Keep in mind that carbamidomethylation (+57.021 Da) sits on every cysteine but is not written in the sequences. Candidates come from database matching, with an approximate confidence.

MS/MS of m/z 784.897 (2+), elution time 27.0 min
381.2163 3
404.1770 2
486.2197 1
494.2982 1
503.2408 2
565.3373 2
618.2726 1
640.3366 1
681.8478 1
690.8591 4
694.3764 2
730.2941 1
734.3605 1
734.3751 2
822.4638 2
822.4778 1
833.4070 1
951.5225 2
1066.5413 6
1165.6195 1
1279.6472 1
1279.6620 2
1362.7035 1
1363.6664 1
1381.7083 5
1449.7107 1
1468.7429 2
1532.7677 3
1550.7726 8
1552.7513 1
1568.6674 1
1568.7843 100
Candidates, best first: {"TSTNVDEKEALFSK": "almost certain, 99%"}
Molecular formula: C67H109N17O26; Calculated mass: 1567.7730 Da; Intensity explained: 83%; Backbone bonds with an ion: 11 of 13; Protein match: Protein translocase subunit SecA (secA, A0A3M7TCD5); Residues: 76-89; Protein's organism: Chryseobacterium nematophagum; Neutral mass: 1567.779 Da; Stretches of unproven order: F12-K14
Fragment assignments: 381.2163 y3, 404.1770 b4, 486.2197 b5-NH3, 494.2982 y4, 503.2408 b5, 565.3373 y5, 618.2726 b6, 640.3366 y11^2+, 681.8478 y12-H2O^2+, 690.8591 y12^2+, 694.3764 y6, 730.2941 b7-NH3, 734.3751 y13^2+, 822.4778 y7, 951.5225 y8, 1066.5413 y9, 1165.6195 y10, 1279.6472 y11, 1362.7035 y12-H2O, 1363.6664 y12-NH3, 1449.7107 y13-H2O, 1568.7843 precursor

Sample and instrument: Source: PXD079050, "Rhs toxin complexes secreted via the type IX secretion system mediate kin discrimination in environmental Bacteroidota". Derived from Chryseobacterium nematophagum. Experimental condition: material: culture supernatant (secreted proteins); time: overnight culture; extract: TCA precipitation. enzyme=trypsin. The data come from timsTOF HT.